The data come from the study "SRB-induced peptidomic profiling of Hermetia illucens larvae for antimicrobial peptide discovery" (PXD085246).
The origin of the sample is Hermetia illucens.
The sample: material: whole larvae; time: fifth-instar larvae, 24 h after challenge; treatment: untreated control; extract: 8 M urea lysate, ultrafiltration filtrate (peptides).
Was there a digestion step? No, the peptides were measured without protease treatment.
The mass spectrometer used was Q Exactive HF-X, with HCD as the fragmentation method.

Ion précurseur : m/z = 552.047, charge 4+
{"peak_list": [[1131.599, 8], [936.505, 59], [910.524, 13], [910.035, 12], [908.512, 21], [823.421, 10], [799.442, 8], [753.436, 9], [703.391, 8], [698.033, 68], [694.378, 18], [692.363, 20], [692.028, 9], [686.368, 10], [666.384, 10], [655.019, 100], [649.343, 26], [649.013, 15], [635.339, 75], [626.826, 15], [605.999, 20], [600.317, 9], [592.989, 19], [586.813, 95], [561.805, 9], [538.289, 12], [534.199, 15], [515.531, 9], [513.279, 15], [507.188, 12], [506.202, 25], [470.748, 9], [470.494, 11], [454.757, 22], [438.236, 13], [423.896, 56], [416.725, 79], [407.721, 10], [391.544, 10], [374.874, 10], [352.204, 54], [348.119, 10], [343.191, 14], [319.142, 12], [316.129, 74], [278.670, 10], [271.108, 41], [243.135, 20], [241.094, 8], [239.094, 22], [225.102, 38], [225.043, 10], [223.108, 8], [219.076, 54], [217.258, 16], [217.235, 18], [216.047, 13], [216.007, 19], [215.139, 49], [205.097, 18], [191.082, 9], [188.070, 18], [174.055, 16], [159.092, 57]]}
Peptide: LEWIRTHPPKDEPQRRF
P(correct): 99%
Elemental formula: C100H153N31O26
Calculated mass: 2204.1603 Da
Matched intensity: 57%
Protein: Uncharacterized protein (HERILL_LOCUS5470, A0A7R8UKM0)
Observed mass: 2204.159 Da
Residues whose order the peaks leave open: I4-T6, K10-D11, P13-F17
Peak labels: 159.092 [imm W], 215.139 [a2], 243.135 [b2], 316.129 [int EW], 352.204 [y5++], 391.544 [y9+++], 407.721 [y6-H2O++], 416.725 [y6++], 423.896 [y10+++], 438.236 [int PPKD], 538.289 [y8++], 586.813 [y9++], 592.989 [y14+++], 626.826 [y10-NH3++], 635.339 [y10++], 655.019 [y15+++], 686.368 [y5-NH3], 698.033 [y16+++], 799.442 [b6], 908.512 [a7], 936.505 [b7]